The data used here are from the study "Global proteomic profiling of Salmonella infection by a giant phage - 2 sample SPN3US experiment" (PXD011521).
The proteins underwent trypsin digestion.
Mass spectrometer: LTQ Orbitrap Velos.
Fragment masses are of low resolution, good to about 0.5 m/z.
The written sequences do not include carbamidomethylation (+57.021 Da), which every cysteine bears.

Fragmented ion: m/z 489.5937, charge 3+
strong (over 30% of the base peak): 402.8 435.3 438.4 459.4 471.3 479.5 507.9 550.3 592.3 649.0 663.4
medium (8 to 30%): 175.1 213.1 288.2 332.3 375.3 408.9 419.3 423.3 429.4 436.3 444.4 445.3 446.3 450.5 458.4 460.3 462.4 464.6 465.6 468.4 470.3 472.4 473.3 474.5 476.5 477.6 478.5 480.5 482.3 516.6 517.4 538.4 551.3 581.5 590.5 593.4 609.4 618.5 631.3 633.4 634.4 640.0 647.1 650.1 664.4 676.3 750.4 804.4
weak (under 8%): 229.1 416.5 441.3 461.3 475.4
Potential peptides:
#1 AVGHINPDLDFIR, very high
Modified residues: none | Chemical formula: C66H103N19O19 | Precursor error: -5.8 ppm | Share of listed intensity explained: 54% | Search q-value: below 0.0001 | Neutral mass: 1465.759 Da | Residues whose order the peaks leave open: A1-V2, G3-N6, P7-D8
Annotation: 175.1 is y1+ +R | 288.2 is y2+ +I | 435.3 is y3+ +F | 550.3 is y4+ +D | 663.4 is y5+ +L | 438.4 is y7++ +PD | 649.0 is y11++ | 592.3 is b6+ | 804.4 is b8+ +PD | 402.8 is b8++ | 459.4 is b9++ +L | 590.5 is b11++ +DF | 647.1 is b12++ +I | 507.9 is b10-H2O++ | 436.3 is y3+ isotope | 551.3 is y4+ isotope | 593.4 is b6+ isotope | 664.4 is y5+ isotope